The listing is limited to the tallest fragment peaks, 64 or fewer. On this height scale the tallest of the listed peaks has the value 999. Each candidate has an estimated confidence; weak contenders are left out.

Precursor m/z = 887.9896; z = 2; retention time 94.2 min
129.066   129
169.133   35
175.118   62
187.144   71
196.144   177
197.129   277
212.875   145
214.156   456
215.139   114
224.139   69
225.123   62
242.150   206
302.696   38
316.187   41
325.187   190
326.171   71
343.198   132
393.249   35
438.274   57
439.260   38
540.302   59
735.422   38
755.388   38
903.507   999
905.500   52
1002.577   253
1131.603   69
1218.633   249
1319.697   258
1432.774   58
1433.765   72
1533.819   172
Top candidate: QITLTSEVPAGATIAFR
Conf.: 99%
Modified residues: none
Calculated monoisotopic mass: 1773.9625 Da
Cleavages seen: 9 of 16
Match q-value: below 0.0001
Neutral mass: 1773.965 Da
Interpreted peaks: 129.066 -> int AG; 169.133 -> int VP-CO; 175.118 -> y1; 187.144 -> int IT-CO; 197.129 -> int VP; 214.156 -> a2; 215.139 -> int IT; 224.139 -> b2-H2O; 225.123 -> b2-NH3; 242.150 -> b2; 316.187 -> int TLT; 325.187 -> b3-H2O; 326.171 -> b3-NH3; 343.198 -> b3; 438.274 -> b4-H2O; 439.260 -> b4-NH3; 540.302 -> b5-NH3; 735.422 -> y7; 755.388 -> b7-H2O; 903.507 -> y9; 1002.577 -> y10; 1131.603 -> y11; 1218.633 -> y12; 1319.697 -> y13; 1432.774 -> y14; 1533.819 -> y15

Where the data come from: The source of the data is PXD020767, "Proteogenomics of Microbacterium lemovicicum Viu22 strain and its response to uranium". The sample analysed here came from Microbacterium sp. LEw-1055. Sample conditions: strain: Viu22. Digestion was done with trypsin. The experiment used Q Exactive HF as its mass spectrometer.